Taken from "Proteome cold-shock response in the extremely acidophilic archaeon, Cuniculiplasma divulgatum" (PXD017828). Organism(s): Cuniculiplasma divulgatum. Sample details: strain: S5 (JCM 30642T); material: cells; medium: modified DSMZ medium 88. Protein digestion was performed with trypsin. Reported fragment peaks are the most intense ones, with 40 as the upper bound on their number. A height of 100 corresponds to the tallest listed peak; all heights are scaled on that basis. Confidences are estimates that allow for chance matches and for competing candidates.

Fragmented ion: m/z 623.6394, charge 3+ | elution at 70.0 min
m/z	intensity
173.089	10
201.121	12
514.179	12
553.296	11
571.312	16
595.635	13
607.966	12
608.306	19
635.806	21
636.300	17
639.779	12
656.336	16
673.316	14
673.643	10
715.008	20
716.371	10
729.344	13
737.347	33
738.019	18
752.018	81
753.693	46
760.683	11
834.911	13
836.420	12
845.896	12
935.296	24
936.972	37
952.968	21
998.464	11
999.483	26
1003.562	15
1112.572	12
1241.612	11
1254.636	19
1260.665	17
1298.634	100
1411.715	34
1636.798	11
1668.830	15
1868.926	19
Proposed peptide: SIGEALGELYVEQEFGK
Probability: 0.90
Calculated monoisotopic mass: 1867.9204 Da
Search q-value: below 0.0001
Residues the ladder does not order: S1-I2, G3-A5, Q13-K17
Peak labels: 608.306 -> y5, 737.347 -> y6, 836.420 -> y7, 999.483 -> y8, 1112.572 -> y9, 1241.612 -> y10, 1298.634 -> y11, 1411.715 -> y12, 1668.830 -> y15, 834.911 -> y15++, 201.121 -> b2, 571.312 -> b6, 553.296 -> b6-H2O, 1868.926 -> prec